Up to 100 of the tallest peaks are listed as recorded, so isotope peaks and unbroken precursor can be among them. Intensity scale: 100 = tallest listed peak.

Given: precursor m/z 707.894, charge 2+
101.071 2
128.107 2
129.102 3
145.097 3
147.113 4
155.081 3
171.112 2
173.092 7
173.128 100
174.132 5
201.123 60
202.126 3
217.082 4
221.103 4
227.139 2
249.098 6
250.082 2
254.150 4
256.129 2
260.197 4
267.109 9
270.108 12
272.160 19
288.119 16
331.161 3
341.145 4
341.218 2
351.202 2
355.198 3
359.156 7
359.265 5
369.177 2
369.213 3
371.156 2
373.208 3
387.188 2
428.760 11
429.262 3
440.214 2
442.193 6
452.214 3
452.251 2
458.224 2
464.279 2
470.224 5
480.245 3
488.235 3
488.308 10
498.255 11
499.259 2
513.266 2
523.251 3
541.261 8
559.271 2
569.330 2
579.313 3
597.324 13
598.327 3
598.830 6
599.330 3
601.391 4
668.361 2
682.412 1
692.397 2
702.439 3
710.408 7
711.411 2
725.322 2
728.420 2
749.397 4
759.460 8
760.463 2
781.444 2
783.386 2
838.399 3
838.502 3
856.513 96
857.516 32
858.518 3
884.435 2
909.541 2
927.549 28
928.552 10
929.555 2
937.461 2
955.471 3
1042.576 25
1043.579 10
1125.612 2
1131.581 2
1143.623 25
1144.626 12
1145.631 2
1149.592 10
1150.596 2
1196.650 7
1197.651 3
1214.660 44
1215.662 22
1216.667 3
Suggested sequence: TVATDAPGTIEVLK (high, 99%)
Molecular formula: C62H107N15O22; Monoisotopic mass: 1413.7715 Da; Cleavages seen: 12 of 13; Stretches of unproven order: T1-V2
Assignments: 129.102 is y1-H2O | 145.097 is int(AT-CO) | 147.113 is y1 | 155.081 is int(PG) | 171.112 is int(VA) | 173.092 is int(AT) | 173.128 is a2 | 174.132 is a2 iso1 | 201.123 is b2 | 202.126 is b2 iso1 | 217.082 is int(TD) | 254.150 is b3-H2O | 256.129 is int(PGT) | 260.197 is y2 | 270.108 is int(ATD-H2O) | 272.160 is b3 | 288.119 is int(ATD) | 341.145 is int(DAPG) | 355.198 is b4-H2O | 359.156 is int(ATDA) | 359.265 is y3 | 369.213 is int(PGTI) | 373.208 is b4 | 387.188 is int(VATD) | 428.760 is y8^2 | 429.262 is y8^2 iso1 | 464.279 is y9^2 | 470.224 is b5-H2O | 488.235 is b5 | 488.308 is y4 | 498.255 is int(PGTIE) | 499.259 is int(PGTIE) iso1 | 541.261 is b6-H2O | 559.271 is b6 | 597.324 is int(PGTIEV) | 598.327 is int(PGTIEV) iso1 | 598.830 is y12-H2O^2 | 599.330 is y12-H2O^2 iso1 | 601.391 is y5 | 702.439 is y6 | 759.460 is y7 | 760.463 is y7 iso1 | 838.502 is y8-H2O | 856.513 is y8 | 857.516 is y8 iso1 | 858.518 is y8 iso2 | 909.541 is y9-H2O | 927.549 is y9 | 928.552 is y9 iso1 | 929.555 is y9 iso2 | 1042.576 is y10 | 1043.579 is y10 iso1 | 1125.612 is y11-H2O | 1143.623 is y11 | 1144.626 is y11 iso1 | 1145.631 is y11 iso2 | 1196.650 is y12-H2O | 1197.651 is y12-H2O iso1 | 1214.660 is y12 | 1215.662 is y12 iso1 | 1216.667 is y12 iso2

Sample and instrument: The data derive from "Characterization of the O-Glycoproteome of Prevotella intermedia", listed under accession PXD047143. Species: Prevotella intermedia ATCC 25611 = DSM 20706. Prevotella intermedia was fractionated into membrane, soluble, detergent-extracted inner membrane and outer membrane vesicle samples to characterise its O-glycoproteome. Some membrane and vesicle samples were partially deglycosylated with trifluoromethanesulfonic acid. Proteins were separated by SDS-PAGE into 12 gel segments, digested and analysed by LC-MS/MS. The protease here was trypsin. Tandem mass spectra were obtained on Orbitrap Fusion Lumos.